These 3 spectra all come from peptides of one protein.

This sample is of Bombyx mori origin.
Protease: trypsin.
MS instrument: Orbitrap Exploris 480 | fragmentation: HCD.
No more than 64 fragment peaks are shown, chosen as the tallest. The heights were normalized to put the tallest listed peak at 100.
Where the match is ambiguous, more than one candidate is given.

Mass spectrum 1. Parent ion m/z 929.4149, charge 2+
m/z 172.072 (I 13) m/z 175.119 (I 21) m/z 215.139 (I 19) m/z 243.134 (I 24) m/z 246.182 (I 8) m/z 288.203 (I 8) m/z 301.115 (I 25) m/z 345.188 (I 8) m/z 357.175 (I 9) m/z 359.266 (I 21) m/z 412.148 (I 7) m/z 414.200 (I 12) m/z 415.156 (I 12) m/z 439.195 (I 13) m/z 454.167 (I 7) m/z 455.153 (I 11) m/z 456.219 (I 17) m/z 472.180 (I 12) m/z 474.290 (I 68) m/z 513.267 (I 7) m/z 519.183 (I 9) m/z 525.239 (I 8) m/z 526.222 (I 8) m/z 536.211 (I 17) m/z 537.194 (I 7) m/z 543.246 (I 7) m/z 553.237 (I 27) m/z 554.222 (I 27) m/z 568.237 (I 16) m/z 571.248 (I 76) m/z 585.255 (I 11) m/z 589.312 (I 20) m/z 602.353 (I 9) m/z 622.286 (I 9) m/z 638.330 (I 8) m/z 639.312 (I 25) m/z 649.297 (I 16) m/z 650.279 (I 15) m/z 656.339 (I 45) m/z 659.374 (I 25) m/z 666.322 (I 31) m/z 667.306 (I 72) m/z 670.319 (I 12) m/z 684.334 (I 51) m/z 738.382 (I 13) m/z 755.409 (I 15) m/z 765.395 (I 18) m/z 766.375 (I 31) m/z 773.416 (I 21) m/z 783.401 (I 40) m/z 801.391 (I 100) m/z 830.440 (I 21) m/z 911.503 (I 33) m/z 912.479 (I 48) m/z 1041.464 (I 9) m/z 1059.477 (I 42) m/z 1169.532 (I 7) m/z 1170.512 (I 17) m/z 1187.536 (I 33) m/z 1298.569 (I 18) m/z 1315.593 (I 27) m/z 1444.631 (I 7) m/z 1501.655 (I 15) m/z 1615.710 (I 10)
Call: IENGEQQEEPDDWLR [99%]
Fragment annotation:
m/z 172.072 (I 13)(?) m/z 175.119 (I 21)(y1+) m/z 215.139 (I 19)(a2+) m/z 243.134 (I 24)(b2+) m/z 246.182 (I 8)(?) m/z 288.203 (I 8)(y2+) m/z 301.115 (I 25)(int(ENG)) m/z 345.188 (I 8)(?) m/z 357.175 (I 9)(b3+) m/z 359.266 (I 21)(?) m/z 412.148 (I 7)(?) m/z 414.200 (I 12)(b4+) m/z 415.156 (I 12)(?) m/z 439.195 (I 13)(?) m/z 454.167 (I 7)(?) m/z 455.153 (I 11)(?) m/z 456.219 (I 17)(?) m/z 472.180 (I 12)(?) m/z 474.290 (I 68)(?) m/z 513.267 (I 7)(?) m/z 519.183 (I 9)(?) m/z 525.239 (I 8)(?) m/z 526.222 (I 8)(?) m/z 536.211 (I 17)(?) m/z 537.194 (I 7)(?) m/z 543.246 (I 7)(b5+) m/z 553.237 (I 27)(?) m/z 554.222 (I 27)(?) m/z 568.237 (I 16)(?) m/z 571.248 (I 76)(?) m/z 585.255 (I 11)(?) m/z 589.312 (I 20)(y4+) m/z 602.353 (I 9)(?) m/z 622.286 (I 9)(?) m/z 638.330 (I 8)(?) m/z 639.312 (I 25)(?) m/z 649.297 (I 16)(y10-H2O++) m/z 650.279 (I 15)(?) m/z 656.339 (I 45)(?) m/z 659.374 (I 25)(?) m/z 666.322 (I 31)(?) m/z 667.306 (I 72)(?) m/z 670.319 (I 12)(?) m/z 684.334 (I 51)(?) m/z 738.382 (I 13)(?) m/z 755.409 (I 15)(?) m/z 765.395 (I 18)(?) m/z 766.375 (I 31)(?) m/z 773.416 (I 21)(?) m/z 783.401 (I 40)(?) m/z 801.391 (I 100)(y6+) m/z 830.440 (I 21)(?) m/z 911.503 (I 33)(?) m/z 912.479 (I 48)(?) m/z 1041.464 (I 9)(y8-H2O+) m/z 1059.477 (I 42)(y8+) m/z 1169.532 (I 7)(y9-H2O+) m/z 1170.512 (I 17)(y9-NH3+) m/z 1187.536 (I 33)(y9+) m/z 1298.569 (I 18)(y10-NH3+) m/z 1315.593 (I 27)(y10+) m/z 1444.631 (I 7)(y11+) m/z 1501.655 (I 15)(y12+) m/z 1615.710 (I 10)(y13+)

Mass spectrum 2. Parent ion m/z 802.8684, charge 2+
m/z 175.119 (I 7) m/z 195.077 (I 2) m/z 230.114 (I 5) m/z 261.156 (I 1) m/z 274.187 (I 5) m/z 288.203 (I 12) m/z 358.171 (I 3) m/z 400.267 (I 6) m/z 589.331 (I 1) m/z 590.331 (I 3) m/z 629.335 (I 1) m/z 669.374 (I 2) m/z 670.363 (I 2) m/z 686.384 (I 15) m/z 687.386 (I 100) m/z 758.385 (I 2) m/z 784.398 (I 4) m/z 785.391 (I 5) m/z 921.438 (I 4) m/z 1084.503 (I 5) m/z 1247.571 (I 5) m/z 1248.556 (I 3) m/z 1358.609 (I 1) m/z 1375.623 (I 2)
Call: TQQYYYENDPKR [99%]
Fragment annotation:
m/z 175.119 (I 7)(y1+) m/z 195.077 (I 2)(?) m/z 230.114 (I 5)(b2+) m/z 261.156 (I 1)(?) m/z 274.187 (I 5)(?) m/z 288.203 (I 12)(?) m/z 358.171 (I 3)(b3+) m/z 400.267 (I 6)(y3+) m/z 589.331 (I 1)(?) m/z 590.331 (I 3)(?) m/z 629.335 (I 1)(y5+) m/z 669.374 (I 2)(?) m/z 670.363 (I 2)(?) m/z 686.384 (I 15)(?) m/z 687.386 (I 100)(?) m/z 758.385 (I 2)(y6+) m/z 784.398 (I 4)(?) m/z 785.391 (I 5)(?) m/z 921.438 (I 4)(y7+) m/z 1084.503 (I 5)(y8+) m/z 1247.571 (I 5)(y9+) m/z 1248.556 (I 3)(?) m/z 1358.609 (I 1)(y10-NH3+) m/z 1375.623 (I 2)(y10+)

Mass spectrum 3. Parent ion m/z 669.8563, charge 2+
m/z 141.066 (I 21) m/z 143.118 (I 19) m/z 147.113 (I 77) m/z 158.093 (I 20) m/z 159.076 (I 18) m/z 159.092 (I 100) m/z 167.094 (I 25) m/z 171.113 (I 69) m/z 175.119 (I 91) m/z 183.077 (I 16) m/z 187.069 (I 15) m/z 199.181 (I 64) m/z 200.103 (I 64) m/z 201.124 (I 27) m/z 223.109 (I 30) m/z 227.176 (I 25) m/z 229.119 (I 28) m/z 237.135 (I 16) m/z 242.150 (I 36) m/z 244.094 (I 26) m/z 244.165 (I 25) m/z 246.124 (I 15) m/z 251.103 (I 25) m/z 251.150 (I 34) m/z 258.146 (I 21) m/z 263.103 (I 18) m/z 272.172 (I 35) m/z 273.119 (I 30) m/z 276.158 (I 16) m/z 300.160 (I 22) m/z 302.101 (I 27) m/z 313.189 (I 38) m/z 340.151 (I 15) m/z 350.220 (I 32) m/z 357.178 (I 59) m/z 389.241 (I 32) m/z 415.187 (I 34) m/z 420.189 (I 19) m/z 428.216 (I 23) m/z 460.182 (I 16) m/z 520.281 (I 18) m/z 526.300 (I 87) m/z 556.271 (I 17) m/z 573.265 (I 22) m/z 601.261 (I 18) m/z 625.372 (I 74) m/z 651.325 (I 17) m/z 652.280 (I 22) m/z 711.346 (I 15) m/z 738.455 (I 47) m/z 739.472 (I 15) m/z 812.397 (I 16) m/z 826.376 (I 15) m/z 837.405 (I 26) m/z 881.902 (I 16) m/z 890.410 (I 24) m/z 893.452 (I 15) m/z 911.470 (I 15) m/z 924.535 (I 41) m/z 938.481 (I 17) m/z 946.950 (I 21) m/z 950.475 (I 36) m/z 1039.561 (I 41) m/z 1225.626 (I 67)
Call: IGEDWIVHLEK [99%]
Fragment annotation:
m/z 141.066 (I 21)(?) m/z 143.118 (I 19)(a2+) m/z 147.113 (I 77)(y1+) m/z 158.093 (I 20)(?) m/z 159.076 (I 18)(?) m/z 159.092 (I 100)(immonium W) m/z 167.094 (I 25)(?) m/z 171.113 (I 69)(b2+) m/z 175.119 (I 91)(?) m/z 183.077 (I 16)(?) m/z 187.069 (I 15)(?) m/z 199.181 (I 64)(?) m/z 200.103 (I 64)(?) m/z 201.124 (I 27)(?) m/z 223.109 (I 30)(?) m/z 227.176 (I 25)(?) m/z 229.119 (I 28)(?) m/z 237.135 (I 16)(int(VH)) m/z 242.150 (I 36)(?) m/z 244.094 (I 26)(?) m/z 244.165 (I 25)(?) m/z 246.124 (I 15)(?) m/z 251.103 (I 25)(?) m/z 251.150 (I 34)(int(HL)) m/z 258.146 (I 21)(y2-H2O+) m/z 263.103 (I 18)(?) m/z 272.172 (I 35)(?) m/z 273.119 (I 30)(?) m/z 276.158 (I 16)(y2+) m/z 300.160 (I 22)(b3+) m/z 302.101 (I 27)(int(GED)) m/z 313.189 (I 38)(y5++) m/z 340.151 (I 15)(?) m/z 350.220 (I 32)(int(IVH)) m/z 357.178 (I 59)(?) m/z 389.241 (I 32)(y3+) m/z 415.187 (I 34)(b4+) m/z 420.189 (I 19)(?) m/z 428.216 (I 23)(?) m/z 460.182 (I 16)(?) m/z 520.281 (I 18)(y8++) m/z 526.300 (I 87)(y4+) m/z 556.271 (I 17)(?) m/z 573.265 (I 22)(a5+) m/z 601.261 (I 18)(b5+) m/z 625.372 (I 74)(y5+) m/z 651.325 (I 17)(?) m/z 652.280 (I 22)(?) m/z 711.346 (I 15)(?) m/z 738.455 (I 47)(y6+) m/z 739.472 (I 15)(?) m/z 812.397 (I 16)(?) m/z 826.376 (I 15)(?) m/z 837.405 (I 26)(?) m/z 881.902 (I 16)(?) m/z 890.410 (I 24)(?) m/z 893.452 (I 15)(?) m/z 911.470 (I 15)(?) m/z 924.535 (I 41)(y7+) m/z 938.481 (I 17)(?) m/z 946.950 (I 21)(?) m/z 950.475 (I 36)(b8+) m/z 1039.561 (I 41)(y8+) m/z 1225.626 (I 67)(y10+)

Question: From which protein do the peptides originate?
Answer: Alpha-1,4 glucan phosphorylase (100144545, B2CMB5).

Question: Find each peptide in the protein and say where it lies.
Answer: TQQYYYENDPKR (70-81), IENGEQQEEPDDWLR (170-184), IGEDWIVHLEK (507-517).

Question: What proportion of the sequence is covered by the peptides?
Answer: That is 38 of 841 residues, so 5%.